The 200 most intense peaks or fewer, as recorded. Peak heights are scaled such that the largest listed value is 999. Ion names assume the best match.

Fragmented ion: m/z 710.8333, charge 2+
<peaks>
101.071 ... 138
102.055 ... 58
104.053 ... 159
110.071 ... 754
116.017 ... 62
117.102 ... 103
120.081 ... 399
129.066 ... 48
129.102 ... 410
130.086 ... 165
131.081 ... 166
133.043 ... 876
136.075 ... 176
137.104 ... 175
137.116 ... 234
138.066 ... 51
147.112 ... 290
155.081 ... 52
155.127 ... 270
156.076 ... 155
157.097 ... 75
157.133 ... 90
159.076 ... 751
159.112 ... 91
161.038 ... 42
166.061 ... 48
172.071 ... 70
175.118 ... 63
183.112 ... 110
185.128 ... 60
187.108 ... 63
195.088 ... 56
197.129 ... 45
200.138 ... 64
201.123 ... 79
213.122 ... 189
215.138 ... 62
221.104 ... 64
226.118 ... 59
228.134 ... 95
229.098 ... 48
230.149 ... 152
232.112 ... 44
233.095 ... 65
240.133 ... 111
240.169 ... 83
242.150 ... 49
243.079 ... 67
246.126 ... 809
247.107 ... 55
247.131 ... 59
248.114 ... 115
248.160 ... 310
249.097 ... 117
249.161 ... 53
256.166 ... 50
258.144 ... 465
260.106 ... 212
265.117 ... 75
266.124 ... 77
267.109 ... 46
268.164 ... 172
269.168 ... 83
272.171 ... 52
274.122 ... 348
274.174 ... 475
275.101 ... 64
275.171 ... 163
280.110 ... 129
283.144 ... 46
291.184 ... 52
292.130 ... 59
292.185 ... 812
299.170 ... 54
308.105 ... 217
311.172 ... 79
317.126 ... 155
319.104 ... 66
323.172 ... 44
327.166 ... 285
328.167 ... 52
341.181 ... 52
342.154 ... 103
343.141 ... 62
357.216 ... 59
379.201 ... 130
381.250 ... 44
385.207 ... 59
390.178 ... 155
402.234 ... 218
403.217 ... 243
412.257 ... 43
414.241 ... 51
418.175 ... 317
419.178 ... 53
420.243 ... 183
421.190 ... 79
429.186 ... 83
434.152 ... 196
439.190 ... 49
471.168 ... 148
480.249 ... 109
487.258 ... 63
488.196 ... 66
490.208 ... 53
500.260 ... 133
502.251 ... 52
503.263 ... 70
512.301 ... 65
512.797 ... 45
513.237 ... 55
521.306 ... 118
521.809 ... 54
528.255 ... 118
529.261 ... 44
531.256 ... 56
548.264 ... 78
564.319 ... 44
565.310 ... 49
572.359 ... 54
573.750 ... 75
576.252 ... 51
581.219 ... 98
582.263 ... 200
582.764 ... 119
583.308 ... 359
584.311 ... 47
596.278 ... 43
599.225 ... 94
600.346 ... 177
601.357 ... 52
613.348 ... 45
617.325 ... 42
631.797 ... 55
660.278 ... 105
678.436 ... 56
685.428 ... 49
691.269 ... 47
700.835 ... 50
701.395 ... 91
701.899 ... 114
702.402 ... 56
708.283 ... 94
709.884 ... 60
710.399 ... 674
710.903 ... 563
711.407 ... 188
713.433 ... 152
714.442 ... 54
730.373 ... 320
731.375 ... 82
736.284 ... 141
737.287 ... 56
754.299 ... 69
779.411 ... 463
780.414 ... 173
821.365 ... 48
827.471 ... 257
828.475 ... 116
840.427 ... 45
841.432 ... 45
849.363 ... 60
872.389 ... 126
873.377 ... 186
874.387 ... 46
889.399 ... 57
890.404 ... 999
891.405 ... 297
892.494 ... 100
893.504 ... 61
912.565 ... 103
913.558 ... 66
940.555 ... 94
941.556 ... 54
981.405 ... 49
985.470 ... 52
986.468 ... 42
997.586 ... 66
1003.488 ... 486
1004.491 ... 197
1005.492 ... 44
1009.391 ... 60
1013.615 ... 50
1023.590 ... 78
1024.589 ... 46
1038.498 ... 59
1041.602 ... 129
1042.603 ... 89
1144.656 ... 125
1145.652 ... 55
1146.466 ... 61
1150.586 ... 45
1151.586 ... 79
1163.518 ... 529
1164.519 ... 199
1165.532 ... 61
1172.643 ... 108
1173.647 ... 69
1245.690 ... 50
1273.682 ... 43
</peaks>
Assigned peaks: 155.127: y(1)+ +K(+8.01), 292.185: y(2)+ +H, 420.243: y(3)+ +Q, 583.308: y(4)+ +Y, 730.373: y(5)+ +F, 890.404: y(6)+ +C(+57.02), 1003.488: y(7)+ +I, 502.251: y(7)++, 1163.518: y(8)+ +C(+57.02), 582.263: y(8)++, 631.797: y(9)++ +V, 159.076: b(2)+ +TG, 258.144: b(3)+ +V, 418.175: b(4)+ +C(+57.02), 531.256: b(5)+ +I, 137.116: y(1)-H2O+, 274.174: y(2)-H2O+, 402.234: y(3)-H2O+, 403.217: y(3)-NH3+, 873.377: y(6)-NH3+, 573.750: y(8)-NH3++, 240.133: b(3)-H2O+, 131.081: a(2)+, 230.149: a(3)+, 390.178: a(4)+, 503.263: a(5)+, 317.126: internal GVC(+57.02), 421.190: internal IC(+57.02)F, 429.186: internal YQH, 434.152: internal C(+57.02)IC(+57.02), 471.168: internal C(+57.02)FY, 576.252: internal FYQH, 581.219: internal C(+57.02)IC(+57.02)F, 599.225: internal C(+57.02)FYQ, 101.071: Q immonium, 110.071: H immonium, 120.081: F immonium, 133.043: C(cam) immonium, 136.075: Y immonium, 419.178: b(4)+ isotope, 582.764: y(8)++ isotope, 584.311: y(4)+ isotope, 731.375: y(5)+ isotope, 874.387: y(6)-NH3+ isotope, 891.405: y(6)+ isotope, 1004.491: y(7)+ isotope, 1005.492: y(7)+ 2nd isotope, 1164.519: y(8)+ isotope, 1165.532: y(8)+ 2nd isotope
Possible identities:
1) TGVC(+57.02)IC(+57.02)FYQHK(+8.01) [very strong]
Calculated monoisotopic mass: 1419.6519 Da
Mass error: +0.1 ppm
Intensity explained: 44%
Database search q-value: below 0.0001
Source protein: Nucleolar RNA helicase 2 (DDX21, Q9NR30)
Location: 534-544
Species: Homo sapiens
Precursor neutral mass: 1419.652 Da

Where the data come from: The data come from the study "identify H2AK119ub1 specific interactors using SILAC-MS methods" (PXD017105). The biological source of the sample is Homo sapiens. The sample: strain: HEK293T; material: nuclear extract pull-down; extract: mononucleosome pull-down, in-gel digest; bait: H2AK119ub1 mononucleosome and unmodified H2A mononucleosome mixed. The protein sample was treated with trypsin for digestion. The fragmentation method was HCD, and the measurements were made on Q Exactive.